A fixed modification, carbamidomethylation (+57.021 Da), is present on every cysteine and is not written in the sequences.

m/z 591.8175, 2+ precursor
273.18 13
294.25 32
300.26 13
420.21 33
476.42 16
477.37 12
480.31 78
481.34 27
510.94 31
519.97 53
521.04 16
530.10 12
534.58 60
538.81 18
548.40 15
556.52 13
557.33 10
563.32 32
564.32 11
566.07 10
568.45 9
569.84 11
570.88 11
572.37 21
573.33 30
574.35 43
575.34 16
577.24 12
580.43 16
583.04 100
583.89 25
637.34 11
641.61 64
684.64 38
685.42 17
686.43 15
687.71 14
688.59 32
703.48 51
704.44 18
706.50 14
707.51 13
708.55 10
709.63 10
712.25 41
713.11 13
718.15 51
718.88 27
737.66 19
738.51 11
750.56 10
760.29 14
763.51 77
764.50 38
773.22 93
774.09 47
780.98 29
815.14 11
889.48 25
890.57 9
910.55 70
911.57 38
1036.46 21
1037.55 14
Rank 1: SGQFGLIWFK (99%)
Monoisotopic mass: 1181.6233 Da; Precursor mass error: -2.4 ppm; Observed mass: 1181.620 Da
Matched peaks: 273.18 is b3; 294.25 is y2; 420.21 is b4; 480.31 is y3; 481.34 is y3 M+1; 519.97 is y8^2; 548.40 is y9^2; 572.37 is b6-H2O; 573.33 is b6-NH3; 583.04 is prec-H2O^2; 703.48 is b7; 704.44 is b7 M+1; 706.50 is y5; 763.51 is y6; 764.50 is y6 M+1; 889.48 is b8; 890.57 is b8 M+1; 910.55 is y7; 911.57 is y7 M+1; 1036.46 is b9; 1037.55 is b9 M+1

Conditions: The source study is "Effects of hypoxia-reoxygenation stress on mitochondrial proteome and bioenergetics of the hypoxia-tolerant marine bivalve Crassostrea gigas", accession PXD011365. Organism: Magallana gigas. Recorded for this sample: material: gill mitochondria; extract: phosphoprotein-enriched mitochondrial proteins. Protein digestion was performed with trypsin. MS2 resolution: low (0.5 m/z tolerance).